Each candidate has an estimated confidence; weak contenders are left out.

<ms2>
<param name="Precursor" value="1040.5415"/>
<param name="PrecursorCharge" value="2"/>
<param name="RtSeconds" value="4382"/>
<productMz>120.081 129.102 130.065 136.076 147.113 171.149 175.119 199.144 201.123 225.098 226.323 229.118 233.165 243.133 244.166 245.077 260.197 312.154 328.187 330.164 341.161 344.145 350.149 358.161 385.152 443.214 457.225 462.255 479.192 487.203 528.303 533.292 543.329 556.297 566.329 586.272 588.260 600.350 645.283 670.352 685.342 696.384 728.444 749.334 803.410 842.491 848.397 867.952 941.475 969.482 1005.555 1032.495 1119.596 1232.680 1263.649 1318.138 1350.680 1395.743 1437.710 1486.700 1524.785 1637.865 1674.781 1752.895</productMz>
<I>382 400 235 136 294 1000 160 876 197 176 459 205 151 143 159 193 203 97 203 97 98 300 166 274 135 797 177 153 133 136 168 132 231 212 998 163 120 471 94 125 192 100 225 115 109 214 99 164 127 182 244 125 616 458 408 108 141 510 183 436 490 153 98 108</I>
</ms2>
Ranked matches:
- VVEDIEYLNYNKGPWLK [0.99]
Modified residues: none
Chemical formula: C98H146N22O28
Monoisotopic mass: 2079.0677 Da
Mass error: +0.4 ppm
Share of listed intensity explained: 62%
Cleavages seen: 14 of 16
Stretches of unproven order: P14-W15
Marked peaks: y1-H2O at 129.102, imm Y at 136.076, y1 at 147.113, a2 at 171.149, b2 at 199.144, int VE-CO at 201.123, int VE at 229.118, int IE at 243.133, int ED at 245.077, y2 at 260.197, b3 at 328.187, int GPW at 341.161, int VED at 344.145, int EDI at 358.161, b4 at 443.214, int EDIE at 487.203, a5 at 528.303, y4 at 543.329, b5 at 556.297, y5 at 600.350, b6 at 685.342, y6 at 728.444, y7 at 842.491, b7 at 848.397, y14-H2O^2 at 867.952, y15^2 at 941.475, y8 at 1005.555, y9 at 1119.596, y10 at 1232.680, y11 at 1395.743, y12 at 1524.785, y13 at 1637.865, y14 at 1752.895
Looks chimeric with: EWSLESSPAQNWTPPQPK (2+, m/z 1041.51): y2 at 244.166, y5 at 566.329, b5 at 645.283, y11 at 1263.649, y12 at 1350.680, y13 at 1437.710

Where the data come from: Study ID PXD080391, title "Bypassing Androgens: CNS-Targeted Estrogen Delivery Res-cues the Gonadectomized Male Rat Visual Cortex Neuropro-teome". Source organism: Rattus norvegicus. Visual cortex homogenized in 8 M urea, reduced, alkylated, trypsin digested, C18 cleanup; nanoLC on PepMap Neo C18 with Orbitrap Exploris 480, positive mode, DDA (90 min gradient) and DIA (60 min, variable 8 m/z windows). Digested with trypsin. The experiment used Orbitrap Exploris 480 as its mass spectrometer.